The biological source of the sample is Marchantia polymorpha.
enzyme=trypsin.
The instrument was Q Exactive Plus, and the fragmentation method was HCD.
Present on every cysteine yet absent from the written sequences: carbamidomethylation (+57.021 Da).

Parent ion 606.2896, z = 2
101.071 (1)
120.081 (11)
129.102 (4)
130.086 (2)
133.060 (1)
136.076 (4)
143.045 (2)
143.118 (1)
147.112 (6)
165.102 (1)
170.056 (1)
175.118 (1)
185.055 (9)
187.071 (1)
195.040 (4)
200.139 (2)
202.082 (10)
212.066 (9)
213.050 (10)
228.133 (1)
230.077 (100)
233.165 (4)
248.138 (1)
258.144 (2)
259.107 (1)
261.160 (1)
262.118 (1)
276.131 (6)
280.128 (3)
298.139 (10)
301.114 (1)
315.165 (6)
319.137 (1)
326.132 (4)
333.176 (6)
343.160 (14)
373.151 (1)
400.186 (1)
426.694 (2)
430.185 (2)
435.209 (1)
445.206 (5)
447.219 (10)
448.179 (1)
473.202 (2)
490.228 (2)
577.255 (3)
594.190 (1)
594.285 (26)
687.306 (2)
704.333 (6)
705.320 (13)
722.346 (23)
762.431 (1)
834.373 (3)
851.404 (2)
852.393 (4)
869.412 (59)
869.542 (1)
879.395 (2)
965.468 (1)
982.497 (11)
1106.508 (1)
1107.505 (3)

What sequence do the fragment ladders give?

With m/z 606.2896 and charge 2+, the precursor has a neutral mass of 1210.565 Da.

y ladder, read from the C-terminal end, beginning with water plus a proton (19.018):
y1 147.112: +128.094 = K
y 333.176: +186.064 = a gap, perhaps W, or A + D, or E + G
y 447.219: +114.043 = N
y 594.285: +147.066 = F
y 722.346: +128.061 = Q
y 869.412: +147.066 = F
y 982.497: +113.085 = L/I
From: last y ion; to: whole peptide (MH+); difference: 229.07 = a gap, perhaps D + N

b fragments, read from the N-terminus, starting with one proton (1.007):
b2 230.077: +229.070 = a gap, perhaps D + N
b3 343.160: +113.083 = L/I
b4 490.228: +147.068 = F
b 879.395: +389.167 = a gap, left open
From the last b ion to the whole peptide (MH+, less water): 314.17 = a gap, perhaps K + W

Reading, N- to C-terminus: [229.070 Da]LFQFN[186.064 Da]K (unresolved stretches are given as masses). Read L as L or I.

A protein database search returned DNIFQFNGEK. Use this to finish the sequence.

229.070 = DN (calculated 229.070)
186.064 = GE (calculated 186.064)
The peptide's calculated mass is 1210.562 Da.

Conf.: secure
Fragment ions: 101.071 imm Q, 120.081 imm F, 129.102 y1-18, 130.086 y1-17, 147.112 y1, 187.071 int(GE), 200.139 int(NI-28), 202.082 a2, 212.066 b2-18, 213.050 b2-17, 228.133 int(NI), 230.077 b2, 233.165 int(IF-28), 248.138 int(FQ-28), 258.144 y2-18, 261.160 int(IF), 262.118 int(FN), 276.131 int(FQ), 301.114 int(NGE), 315.165 a3, 319.137 int(FNG), 326.132 b3-17, 333.176 y3, 343.160 b3, 426.694 y7-17^2, 435.209 y7^2, 447.219 y4, 448.179 int(FNGE), 473.202 b4-17, 490.228 b4, 577.255 y5-17, 594.285 y5, 704.333 y6-18, 705.320 y6-17, 722.346 y6, 851.404 y7-18, 852.393 y7-17, 869.412 y7, 879.395 b7, 965.468 y8-17, 982.497 y8